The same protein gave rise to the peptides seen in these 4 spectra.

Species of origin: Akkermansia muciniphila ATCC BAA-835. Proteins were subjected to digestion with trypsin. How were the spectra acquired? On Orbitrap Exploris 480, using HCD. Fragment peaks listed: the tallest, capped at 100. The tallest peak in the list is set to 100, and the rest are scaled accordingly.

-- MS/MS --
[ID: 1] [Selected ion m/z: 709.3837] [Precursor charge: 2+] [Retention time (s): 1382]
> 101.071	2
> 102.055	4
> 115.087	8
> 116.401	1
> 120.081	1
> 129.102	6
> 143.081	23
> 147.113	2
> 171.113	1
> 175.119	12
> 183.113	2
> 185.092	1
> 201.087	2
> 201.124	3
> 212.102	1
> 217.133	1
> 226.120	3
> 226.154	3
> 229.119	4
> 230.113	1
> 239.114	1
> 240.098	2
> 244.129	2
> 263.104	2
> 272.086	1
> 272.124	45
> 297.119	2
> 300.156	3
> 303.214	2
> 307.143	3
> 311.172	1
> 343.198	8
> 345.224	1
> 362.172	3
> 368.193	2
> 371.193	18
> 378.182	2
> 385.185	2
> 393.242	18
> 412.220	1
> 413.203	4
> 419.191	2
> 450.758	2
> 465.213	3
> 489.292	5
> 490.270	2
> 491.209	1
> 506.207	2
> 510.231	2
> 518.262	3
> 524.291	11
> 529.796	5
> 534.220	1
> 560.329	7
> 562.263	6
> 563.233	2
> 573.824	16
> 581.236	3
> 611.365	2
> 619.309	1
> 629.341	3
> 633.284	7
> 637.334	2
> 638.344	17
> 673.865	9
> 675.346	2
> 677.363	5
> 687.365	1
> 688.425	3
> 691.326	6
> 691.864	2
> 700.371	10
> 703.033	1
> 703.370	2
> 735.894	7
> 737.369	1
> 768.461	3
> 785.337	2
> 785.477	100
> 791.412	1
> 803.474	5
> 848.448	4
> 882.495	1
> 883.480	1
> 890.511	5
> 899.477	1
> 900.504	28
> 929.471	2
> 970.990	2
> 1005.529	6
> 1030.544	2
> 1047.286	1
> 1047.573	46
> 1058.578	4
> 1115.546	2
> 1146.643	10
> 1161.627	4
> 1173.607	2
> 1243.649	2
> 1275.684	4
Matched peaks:
y6: 785.477
y8: 1047.573
b3: 272.124
y7: 900.504
b2: 143.081
y6(2+): 393.242
b4: 371.193
y10(2+): 638.344
y9(2+): 573.824
y1: 175.119
y8(2+): 524.291
y9: 1146.643
precursor-H2O(2+): 700.371
y11(2+): 673.865
a2: 115.087
a4: 343.198
y4: 560.329
b6: 633.284
y3: 489.292
immonium E: 102.055
y10: 1275.684
internal EV: 229.119
internal EV-CO: 201.124
y10-H2O(2+): 629.341
internal VFD: 362.172
y5: 688.425
b5: 518.262
internal PK: 226.154
internal AEV: 300.156
y2: 303.214
internal PKAWK: 611.365
y7(2+): 450.758
b9: 929.471
b11: 1243.649
a3: 244.129
internal FD: 263.104
internal AE: 201.087
b10: 1115.546
y8-NH3: 1030.544
y7-NH3: 883.480
y7-H2O: 882.495
immonium F: 120.081
internal DPKA: 412.220
Proposed sequence: AAEVFDPKAWKR
ID confidence: 99%

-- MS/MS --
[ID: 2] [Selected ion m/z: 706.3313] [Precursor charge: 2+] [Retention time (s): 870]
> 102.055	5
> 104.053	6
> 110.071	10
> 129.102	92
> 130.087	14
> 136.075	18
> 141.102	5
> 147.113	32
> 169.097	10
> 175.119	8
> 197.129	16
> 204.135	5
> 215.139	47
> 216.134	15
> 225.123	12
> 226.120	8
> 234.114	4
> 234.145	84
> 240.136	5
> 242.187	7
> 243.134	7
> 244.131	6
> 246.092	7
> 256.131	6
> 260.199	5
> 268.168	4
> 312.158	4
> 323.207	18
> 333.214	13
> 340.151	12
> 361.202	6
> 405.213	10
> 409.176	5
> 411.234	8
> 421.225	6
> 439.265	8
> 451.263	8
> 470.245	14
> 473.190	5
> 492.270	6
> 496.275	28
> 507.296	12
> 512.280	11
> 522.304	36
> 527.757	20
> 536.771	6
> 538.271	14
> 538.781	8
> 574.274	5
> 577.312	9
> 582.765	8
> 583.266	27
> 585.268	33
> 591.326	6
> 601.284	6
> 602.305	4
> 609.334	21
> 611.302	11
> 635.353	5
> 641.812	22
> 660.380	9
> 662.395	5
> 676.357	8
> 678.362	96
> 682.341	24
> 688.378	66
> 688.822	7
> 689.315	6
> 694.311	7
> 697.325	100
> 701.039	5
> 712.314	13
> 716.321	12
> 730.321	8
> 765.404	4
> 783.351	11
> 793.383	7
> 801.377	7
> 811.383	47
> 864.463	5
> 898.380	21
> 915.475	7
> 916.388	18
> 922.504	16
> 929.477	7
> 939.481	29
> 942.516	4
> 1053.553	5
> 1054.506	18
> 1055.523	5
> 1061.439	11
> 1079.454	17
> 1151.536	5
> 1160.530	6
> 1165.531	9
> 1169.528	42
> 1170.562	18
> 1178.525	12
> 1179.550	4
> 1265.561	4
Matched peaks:
precursor-H2O(2+): 697.325
y1-H2O: 129.102
y2: 234.145
a2: 215.139
y7: 811.383
y10: 1169.528
y10(2+): 585.268
y1: 147.113
y8: 939.481
y4: 496.275
b5-H2O: 583.266
y6: 682.341
y11(2+): 641.812
b8-H2O: 898.380
y9(2+): 527.757
b8: 916.388
immonium Y: 136.075
y9: 1054.506
b9: 1079.454
y2-H2O: 216.134
y8(2+): 470.245
y1-NH3: 130.087
y3: 333.214
b6-H2O: 712.314
b10: 1178.525
b3-H2O: 340.151
b2-H2O: 225.123
b7-H2O: 783.351
y5: 611.302
b9-H2O: 1061.439
b6: 730.321
b2: 243.134
y7-H2O: 793.383
internal DK: 244.131
b5: 601.284
y10-H2O: 1151.536
a1: 102.055
b4: 473.190
b11: 1265.561
Proposed sequence: ELDDKEADYVSK
ID confidence: 99%

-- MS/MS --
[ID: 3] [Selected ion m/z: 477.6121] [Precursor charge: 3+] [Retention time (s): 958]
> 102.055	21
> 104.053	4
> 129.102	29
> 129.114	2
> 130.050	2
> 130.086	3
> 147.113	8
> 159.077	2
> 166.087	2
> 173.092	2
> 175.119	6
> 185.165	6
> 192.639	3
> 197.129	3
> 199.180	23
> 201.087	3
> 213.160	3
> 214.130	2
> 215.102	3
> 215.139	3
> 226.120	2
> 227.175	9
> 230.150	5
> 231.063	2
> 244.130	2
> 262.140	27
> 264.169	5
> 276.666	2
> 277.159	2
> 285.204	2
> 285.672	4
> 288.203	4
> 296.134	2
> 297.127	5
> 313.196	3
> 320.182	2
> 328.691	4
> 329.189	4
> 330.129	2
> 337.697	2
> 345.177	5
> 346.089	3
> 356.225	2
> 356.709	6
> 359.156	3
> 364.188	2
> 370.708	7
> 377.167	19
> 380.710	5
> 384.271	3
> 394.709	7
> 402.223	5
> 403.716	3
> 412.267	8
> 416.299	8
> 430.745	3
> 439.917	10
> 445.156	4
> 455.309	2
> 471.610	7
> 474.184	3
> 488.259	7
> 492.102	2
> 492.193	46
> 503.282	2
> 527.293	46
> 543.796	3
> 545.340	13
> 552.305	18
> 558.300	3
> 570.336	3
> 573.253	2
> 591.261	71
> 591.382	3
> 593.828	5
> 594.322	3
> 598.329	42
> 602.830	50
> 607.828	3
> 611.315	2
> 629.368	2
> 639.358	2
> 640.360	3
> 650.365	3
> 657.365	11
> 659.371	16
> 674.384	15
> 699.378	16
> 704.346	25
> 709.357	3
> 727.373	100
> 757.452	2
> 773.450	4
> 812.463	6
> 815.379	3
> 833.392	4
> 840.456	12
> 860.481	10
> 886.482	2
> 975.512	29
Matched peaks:
y10(2+): 602.830
y8: 975.512
a2: 199.180
immonium E: 102.055
y9(2+): 552.305
y11(2+): 659.371
y5: 674.384
y4: 545.340
y11(3+): 439.917
y7: 860.481
b2: 227.175
y3: 416.299
y8(2+): 488.259
precursor-H2O(3+): 471.610
y1: 175.119
y10(3+): 402.223
internal TKD: 345.177
y10-H2O(2+): 593.828
y4-H2O(2+): 264.169
y6: 773.450
y5-H2O(2+): 328.691
y2: 288.203
y11-H2O(2+): 650.365
y7(2+): 430.745
y9-NH3(2+): 543.796
y10-NH3(2+): 594.322
b6-H2O: 640.360
b7: 757.452
immonium R: 129.114
y5(2+): 337.697
b8: 886.482
Proposed sequence: LLTKDSVEEKIR
ID confidence: 99%
Apparently also in the isolation window: GRVVDAEIVDDDK (3+), giving y1 147.113, b2 214.130, y2 262.140, b3 313.196, y3 377.167, b4 412.267, y4 492.193, b5 527.293, y5 591.261, b6 598.329, y6 704.346, b7 727.373, y7 833.392, b8 840.456

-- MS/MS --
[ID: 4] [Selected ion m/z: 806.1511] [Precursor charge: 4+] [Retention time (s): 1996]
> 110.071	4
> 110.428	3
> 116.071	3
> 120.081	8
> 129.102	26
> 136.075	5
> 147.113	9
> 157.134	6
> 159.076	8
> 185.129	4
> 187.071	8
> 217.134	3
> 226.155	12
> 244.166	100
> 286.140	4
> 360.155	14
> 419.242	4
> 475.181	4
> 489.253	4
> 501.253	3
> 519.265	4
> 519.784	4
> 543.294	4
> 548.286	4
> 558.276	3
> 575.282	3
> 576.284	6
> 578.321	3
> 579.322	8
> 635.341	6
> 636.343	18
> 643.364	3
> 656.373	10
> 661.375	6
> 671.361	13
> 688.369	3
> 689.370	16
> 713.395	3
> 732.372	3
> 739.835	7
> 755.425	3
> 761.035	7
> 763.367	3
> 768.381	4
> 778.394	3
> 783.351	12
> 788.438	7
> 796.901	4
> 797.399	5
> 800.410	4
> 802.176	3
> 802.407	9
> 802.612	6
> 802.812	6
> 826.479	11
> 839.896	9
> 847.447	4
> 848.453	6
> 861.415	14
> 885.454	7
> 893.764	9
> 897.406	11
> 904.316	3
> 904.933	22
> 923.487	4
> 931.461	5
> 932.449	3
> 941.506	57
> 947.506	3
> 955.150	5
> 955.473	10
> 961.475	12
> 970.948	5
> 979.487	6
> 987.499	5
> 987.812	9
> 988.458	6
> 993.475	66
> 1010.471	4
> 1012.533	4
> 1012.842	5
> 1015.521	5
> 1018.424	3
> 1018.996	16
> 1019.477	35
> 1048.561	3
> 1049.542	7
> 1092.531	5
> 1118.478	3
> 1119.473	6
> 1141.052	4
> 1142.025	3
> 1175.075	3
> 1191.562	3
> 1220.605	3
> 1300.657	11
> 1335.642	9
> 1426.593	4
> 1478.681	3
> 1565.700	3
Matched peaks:
y2: 244.166
b27(3+): 993.475
b9: 941.506
y1-H2O: 129.102
y16(2+): 904.933
y18(2+): 1018.996
internal DPF: 360.155
y15(2+): 861.415
y2-H2O: 226.155
y17(2+): 961.475
b8: 826.479
b12: 1300.657
b6: 656.373
y7: 802.407
y1: 147.113
b24(3+): 893.764
a2: 159.076
immonium F: 120.081
b2: 187.071
y20(3+): 761.035
y26(3+): 979.487
internal LA-CO: 157.134
b25(3+): 931.461
b26(3+): 955.150
y19(2+): 1092.531
y18-NH3(2+): 1010.471
immonium H: 110.071
y20(2+): 1141.052
b5: 543.294
b3: 286.140
b9-H2O: 923.487
internal LA: 185.129
y13(2+): 768.381
internal DPFD: 475.181
b10(2+): 519.784
b7: 713.395
b21(2+): 1175.075
Proposed sequence: DAVTRLGLDPFDLSGETHRMHAMQLADPK
ID confidence: 99%

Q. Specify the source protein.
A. Non-specific serine/threonine protein kinase (Amuc_1769, B2UMN1).

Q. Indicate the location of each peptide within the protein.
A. ELDDKEADYVSK (120-131), DAVTRLGLDPFDLSGETHRMHAMQLADPK (636-664), AAEVFDPKAWKR (665-676), LLTKDSVEEKIR (1120-1131).

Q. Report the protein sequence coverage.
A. 6% of the protein: 65 of 1171 residues.